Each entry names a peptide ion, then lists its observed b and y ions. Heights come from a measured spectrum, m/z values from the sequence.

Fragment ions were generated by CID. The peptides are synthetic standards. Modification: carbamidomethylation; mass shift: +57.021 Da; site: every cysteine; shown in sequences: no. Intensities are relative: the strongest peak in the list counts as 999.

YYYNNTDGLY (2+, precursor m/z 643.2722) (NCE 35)
1104.463 (999) [b9],
568.261 (362) [y5],
718.283 (289) [b5],
991.379 (284) [b8],
796.347 (282) [y7],
467.214 (239) [y4],
604.240 (153) [b4],
819.331 (134) [b6],
182.081 (133) [y1],
682.304 (133) [y6],
295.165 (129) [y2],
490.197 (113) [b3],
327.134 (101) [b2],
934.358 (77) [b7],
959.411 (61) [y8],
352.187 (57) [y3],
1122.474 (27) [y9]

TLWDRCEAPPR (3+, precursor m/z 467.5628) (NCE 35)
593.775 (999) [y9^2],
215.139 (104) [b2],
500.735 (57) [y8^2],
369.224 (48) [y3],
516.732 (37) [b8^2],
440.262 (34) [y4],
565.258 (33) [b9^2],
272.172 (29) [y2],
443.222 (26) [y7^2],
401.218 (15) [b3],
569.304 (11) [y5],
481.213 (9) [b7^2],
416.692 (7) [b6^2],
650.317 (7) [y10^2],
672.346 (6) [b5],
613.785 (6) [b10^2],
365.171 (5) [y6^2],
185.116 (4) [y3^2],
175.119 (3) [y1],
336.677 (3) [b5^2],
136.589 (2) [y2^2],
220.634 (2) [y4^2],
729.335 (2) [y6],
961.420 (2) [b7],
1032.457 (1) [b8],
832.377 (1) [b6],
285.156 (1) [y5^2],
516.245 (1) [b4]

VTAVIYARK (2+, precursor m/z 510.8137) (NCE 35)
650.398 (999) [y5],
410.756 (825) [y7^2],
537.314 (699) [y4],
820.504 (409) [y7],
461.279 (398) [y8^2],
749.467 (306) [y6],
371.229 (224) [b4],
272.160 (146) [b3],
874.515 (141) [b8],
374.251 (118) [y3],
201.123 (115) [b2],
375.237 (107) [y6^2],
484.313 (89) [b5],
921.552 (48) [y8],
303.214 (44) [y2],
325.703 (36) [y5^2],
647.376 (36) [b6],
437.761 (34) [b8^2],
147.113 (20) [y1],
718.413 (9) [b7],
269.161 (7) [y4^2]

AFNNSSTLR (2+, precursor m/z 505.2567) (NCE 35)
791.401 (999) [y7],
563.315 (449) [y5],
677.358 (409) [y6],
396.204 (405) [y7^2],
476.283 (380) [y4],
219.113 (331) [b2],
447.199 (202) [b4],
469.738 (202) [y8^2],
389.251 (162) [y3],
534.231 (109) [b5],
333.156 (94) [b3],
288.203 (89) [y2],
175.119 (88) [y1],
835.394 (60) [b8],
621.263 (31) [b6],
722.310 (12) [b7],
282.161 (7) [y5^2],
339.182 (6) [y6^2],
938.469 (4) [y8]